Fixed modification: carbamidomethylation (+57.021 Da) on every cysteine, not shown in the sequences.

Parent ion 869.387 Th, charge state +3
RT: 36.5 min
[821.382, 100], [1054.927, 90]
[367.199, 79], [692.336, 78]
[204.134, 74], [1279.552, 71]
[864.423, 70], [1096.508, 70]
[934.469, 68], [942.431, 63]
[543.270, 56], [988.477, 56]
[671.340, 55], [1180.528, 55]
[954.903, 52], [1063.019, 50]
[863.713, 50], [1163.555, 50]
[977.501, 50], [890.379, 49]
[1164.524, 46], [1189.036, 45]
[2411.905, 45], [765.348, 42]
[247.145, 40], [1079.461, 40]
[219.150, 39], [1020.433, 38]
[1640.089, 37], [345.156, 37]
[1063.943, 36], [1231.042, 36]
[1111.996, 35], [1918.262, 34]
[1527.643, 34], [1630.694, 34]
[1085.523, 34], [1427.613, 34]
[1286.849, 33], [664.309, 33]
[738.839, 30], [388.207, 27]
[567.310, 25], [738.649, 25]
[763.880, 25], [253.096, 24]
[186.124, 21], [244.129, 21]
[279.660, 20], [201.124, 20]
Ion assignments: b7+ at 821.382, b18-H2O++ at 1054.927, y3+ at 367.199, b6+ at 692.336, y2+ at 204.134, b11+ at 1279.552, b8+ at 934.469, y8+ at 942.431, y10+ at 1180.528, b16++ at 954.903, parent-NH3+++ at 863.713, b15++ at 890.379, b10+ at 1164.524, b17++ at 1020.433, b18++ at 1063.943, b13+ at 1527.643, y11++ at 664.309, y5+ at 567.310, internal HD at 253.096, y2-H2O+ at 186.124, internal SI at 201.124
Peptide matches:
1) RVYTGDEIN[Deamidated]DDFTHDEMSIYGK | 0.95
PTMs: deamidation on N9 | Chemical formula: C112H164N28O42S | Calculated mass: 2605.1279 Da | Matched intensity: 49% | From protein: Glycolate oxidase, subunit GlcD (ANACAC_01345, B0MCQ3) | Protein positions: 24-45 | Protein's organism: Anaerostipes caccae | Measured neutral mass: 2605.139 Da

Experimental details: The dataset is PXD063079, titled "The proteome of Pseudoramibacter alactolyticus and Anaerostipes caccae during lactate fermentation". Organisms in this study: Anaerostipes caccae and Pseudoramibacter alactolyticus. Conditions of this sample: material: cells; time: mid-exponential phase. The digest was prepared with trypsin. These are HCD spectra acquired on Q Exactive.